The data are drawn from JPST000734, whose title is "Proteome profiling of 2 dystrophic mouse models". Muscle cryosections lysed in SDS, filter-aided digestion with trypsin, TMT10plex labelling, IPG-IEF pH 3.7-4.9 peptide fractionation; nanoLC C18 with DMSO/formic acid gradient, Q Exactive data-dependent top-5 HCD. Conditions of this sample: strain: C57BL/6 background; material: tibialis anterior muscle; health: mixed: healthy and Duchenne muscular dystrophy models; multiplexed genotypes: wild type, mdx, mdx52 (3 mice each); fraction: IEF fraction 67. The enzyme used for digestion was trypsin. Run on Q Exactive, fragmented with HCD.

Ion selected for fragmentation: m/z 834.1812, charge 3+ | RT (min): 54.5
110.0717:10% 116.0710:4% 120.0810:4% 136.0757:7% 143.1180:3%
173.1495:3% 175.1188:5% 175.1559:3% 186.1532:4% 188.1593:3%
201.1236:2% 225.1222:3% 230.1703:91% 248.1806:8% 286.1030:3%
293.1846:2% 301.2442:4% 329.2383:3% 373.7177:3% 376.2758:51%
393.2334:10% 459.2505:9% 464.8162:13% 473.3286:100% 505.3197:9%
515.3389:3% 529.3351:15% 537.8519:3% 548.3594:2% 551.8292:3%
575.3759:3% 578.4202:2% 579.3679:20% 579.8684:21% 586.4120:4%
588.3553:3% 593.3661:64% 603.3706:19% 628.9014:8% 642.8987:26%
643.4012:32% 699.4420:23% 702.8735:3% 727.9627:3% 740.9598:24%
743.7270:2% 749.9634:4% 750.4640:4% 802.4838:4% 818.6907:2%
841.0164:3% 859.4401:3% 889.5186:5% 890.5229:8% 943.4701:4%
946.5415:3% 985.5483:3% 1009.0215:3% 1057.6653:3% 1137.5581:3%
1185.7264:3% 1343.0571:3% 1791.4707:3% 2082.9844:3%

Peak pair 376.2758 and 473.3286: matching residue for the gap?
The match is proline (P): gap 97.0528, residue mass 97.0528.

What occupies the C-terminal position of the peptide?
Lysine (K).

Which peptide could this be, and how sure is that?
(tmt)-VK(tmt)LEEQVLTISSEIPK(tmt)
How sure: almost certain
Could also be: none found

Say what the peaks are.
201.1236 internal-IS; 230.1703 cleaved tag; 301.2442 a1; 329.2383 b1; 376.2758 y1; 393.2334 y5-NH3++; 464.8162 b4++; 473.3286 y2; 529.3351 b5++; 586.4120 y3; 593.3661 b6++; 642.8987 b7++; 643.4012 b7++ isotope; 699.4420 b8++; 740.9598 b9-H2O++; 749.9634 b9++; 750.4640 b9++ isotope; 802.4838 y5; 841.0164 b11-H2O++; 889.5186 y6; 1057.6653 b5; 1185.7264 b6

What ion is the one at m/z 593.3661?
m/z 593.3661 is b6++: the first 6 residues (VKLEEQ), charge 2+.